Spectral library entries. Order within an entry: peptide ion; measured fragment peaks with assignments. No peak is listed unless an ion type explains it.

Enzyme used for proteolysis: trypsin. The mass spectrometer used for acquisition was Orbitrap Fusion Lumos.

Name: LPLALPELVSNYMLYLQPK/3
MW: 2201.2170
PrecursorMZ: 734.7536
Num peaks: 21
183.149 19 a2
211.144 25 b2
226.157 13 y2-H2O
244.166 100 y2
282.182 41 int PLA
354.216 22 y3-H2O
355.199 30 y3-NH3
365.149 14 int SNY
367.272 29 a4
372.225 21 y3
395.266 51 b4
408.195 28 int YML
480.355 15 a5
485.307 15 y4
508.352 53 b5
648.375 36 y5
847.526 69 b8
892.497 36 y7
946.597 17 b9
1256.620 26 y10
1310.731 22 b12
Certainty: probable